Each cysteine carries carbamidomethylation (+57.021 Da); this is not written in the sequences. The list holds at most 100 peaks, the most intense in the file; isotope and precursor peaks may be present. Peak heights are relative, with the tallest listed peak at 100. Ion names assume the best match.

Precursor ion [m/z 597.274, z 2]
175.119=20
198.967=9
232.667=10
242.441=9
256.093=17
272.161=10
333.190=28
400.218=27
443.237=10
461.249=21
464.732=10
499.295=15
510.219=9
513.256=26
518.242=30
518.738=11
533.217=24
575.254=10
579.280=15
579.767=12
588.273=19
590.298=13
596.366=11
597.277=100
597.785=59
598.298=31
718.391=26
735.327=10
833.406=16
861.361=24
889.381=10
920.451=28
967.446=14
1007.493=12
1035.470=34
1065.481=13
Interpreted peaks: 256.093 b3-H2O, 333.190 y2, 461.249 y3, 518.242 y8++, 588.273 p-H2O++, 590.298 y4, 597.277 p++, 718.391 y5, 833.406 y6, 861.361 b8, 920.451 y7, 1035.470 y8
Best candidate: GTDSDKEQWK (0.99)
Explained intensity: 48%
Bond coverage: 7 of 9
Stretches of unproven order: G1-T2, W9-K10

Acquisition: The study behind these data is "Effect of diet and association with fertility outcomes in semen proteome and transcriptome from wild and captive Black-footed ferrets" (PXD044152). Species of origin: Mustela nigripes. Conditions of this sample: material: semen (pooled by diet group); method: C18 nanoLC 60 min, Orbitrap Exploris 480, data-dependent acquisition. Digestion: trypsin.